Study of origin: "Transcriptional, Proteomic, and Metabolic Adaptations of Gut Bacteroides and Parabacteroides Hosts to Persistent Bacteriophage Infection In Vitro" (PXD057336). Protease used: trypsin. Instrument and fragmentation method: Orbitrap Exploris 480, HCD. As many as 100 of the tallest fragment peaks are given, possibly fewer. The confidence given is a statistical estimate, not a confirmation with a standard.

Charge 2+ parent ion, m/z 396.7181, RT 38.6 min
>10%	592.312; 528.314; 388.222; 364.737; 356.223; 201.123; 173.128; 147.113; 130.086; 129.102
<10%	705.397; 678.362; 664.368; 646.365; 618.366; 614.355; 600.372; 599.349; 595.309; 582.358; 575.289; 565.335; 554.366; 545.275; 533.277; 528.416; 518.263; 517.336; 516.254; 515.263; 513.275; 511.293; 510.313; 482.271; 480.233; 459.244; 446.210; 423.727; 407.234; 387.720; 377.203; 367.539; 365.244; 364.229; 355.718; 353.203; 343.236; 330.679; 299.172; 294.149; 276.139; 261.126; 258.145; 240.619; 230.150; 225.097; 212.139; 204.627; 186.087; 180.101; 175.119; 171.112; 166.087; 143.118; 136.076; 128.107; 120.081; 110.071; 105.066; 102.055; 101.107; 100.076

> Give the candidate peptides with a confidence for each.
SIGQLM(+15.99)K
Conf.: 99%

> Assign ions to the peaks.
147.11 → y1
294.15 → y2
407.23 → y3
592.31 → y5
705.40 → y6
353.20 → y6(2+)
201.12 → b2
258.15 → b3
129.10 → y1-H2O
130.09 → y1-NH3
276.14 → y2-H2O
343.24 → y3-CH4SO
518.26 → y4-NH3
528.31 → y5-CH4SO
575.29 → y5-NH3
173.13 → a2
230.15 → a3
143.12 → int. IG-CO
171.11 → int. IG
186.09 → int. GQ
261.13 → int. LM(+15.99)
299.17 → int. IGQ
446.21 → int. GQLM(+15.99)
101.11 → immonium K